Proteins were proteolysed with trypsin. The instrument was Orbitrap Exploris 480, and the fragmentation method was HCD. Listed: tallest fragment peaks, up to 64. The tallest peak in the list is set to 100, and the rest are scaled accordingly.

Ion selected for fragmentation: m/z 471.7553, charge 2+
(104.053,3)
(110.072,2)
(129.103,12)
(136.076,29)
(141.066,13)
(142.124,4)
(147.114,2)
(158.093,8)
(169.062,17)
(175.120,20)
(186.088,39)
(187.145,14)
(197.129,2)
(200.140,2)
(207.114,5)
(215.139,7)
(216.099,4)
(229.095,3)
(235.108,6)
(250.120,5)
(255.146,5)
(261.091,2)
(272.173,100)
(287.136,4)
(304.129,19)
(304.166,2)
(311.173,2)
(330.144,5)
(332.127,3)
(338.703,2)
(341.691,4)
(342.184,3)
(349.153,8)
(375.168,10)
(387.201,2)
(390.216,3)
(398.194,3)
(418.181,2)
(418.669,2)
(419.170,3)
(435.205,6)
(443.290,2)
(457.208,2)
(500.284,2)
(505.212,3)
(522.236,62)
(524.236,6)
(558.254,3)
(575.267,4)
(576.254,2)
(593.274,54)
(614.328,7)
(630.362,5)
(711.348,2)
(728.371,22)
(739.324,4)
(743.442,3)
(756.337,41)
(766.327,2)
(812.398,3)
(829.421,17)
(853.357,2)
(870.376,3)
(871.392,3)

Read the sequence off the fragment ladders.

Precursor m/z = 471.7553, charge = 2+, neutral mass = 941.496 Da.

Here is the y series, read from the C-terminus and starting from water plus a proton (19.018):
y1 175.120: +156.102 = R
y2 272.173: +97.053 = P
y3 387.201: +115.028 = D
y4 500.284: +113.083 = L/I
y5 614.328: +114.044 = N
y6 728.371: +114.043 = N
y7 829.421: +101.050 = T
Gap between the last y ion and the whole peptide (MH+): 113.08 = L/I

The matched peptide reads ITNNLDPR and has a calculated mass of 941.493 Da. The steps do not tell L from I, so the letters chosen there are not shown by the ladders.

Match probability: 99%
Peak identities:
y1 175.120
y2 272.173
y3 387.201
y4 500.284
y5 614.328
y6 728.371
y7 829.421
b2 215.139
y1-NH3 158.093
y2-NH3 255.146
y6-NH3 711.348
y7-NH3 812.398
b2-H2O 197.129
b3-H2O 311.173
a2 187.145
int. TNN 330.144
int. NNLD 457.208
Another precursor seems to contribute: ANYASMER/2 at m/z 471.21, with b2 186.088, b3 349.153, y3 435.205, y4 522.236, y5 593.274, y6 756.337, y7 870.376